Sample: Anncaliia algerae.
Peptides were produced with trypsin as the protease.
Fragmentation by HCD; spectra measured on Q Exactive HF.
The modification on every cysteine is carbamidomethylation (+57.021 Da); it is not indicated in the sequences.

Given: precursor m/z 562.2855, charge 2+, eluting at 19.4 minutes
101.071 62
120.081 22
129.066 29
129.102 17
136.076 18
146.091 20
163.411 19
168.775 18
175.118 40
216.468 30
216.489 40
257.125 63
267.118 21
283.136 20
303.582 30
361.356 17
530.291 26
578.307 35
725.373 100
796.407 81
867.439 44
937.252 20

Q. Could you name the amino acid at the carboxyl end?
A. Arginine, symbol R.

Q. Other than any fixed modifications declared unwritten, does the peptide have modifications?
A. No reportable modification.

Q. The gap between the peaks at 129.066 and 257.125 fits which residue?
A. The step is 128.059; glutamine (Q) has residue mass 128.059 and matches it.

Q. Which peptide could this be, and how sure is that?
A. AGQAAFANFAR
Conf.: 99%
Competing matches: n/a

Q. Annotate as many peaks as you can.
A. y1 = 175.118 | y5 = 578.307 | y6 = 725.373 | y7 = 796.407 | y8 = 867.439 | b2 = 129.066 | b3 = 257.125 | a2 = 101.071 | imm. F = 120.081

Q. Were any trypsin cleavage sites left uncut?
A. No missed sites.

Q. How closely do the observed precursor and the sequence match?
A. Theoretical m/z 562.2858; mass error -0.5 ppm.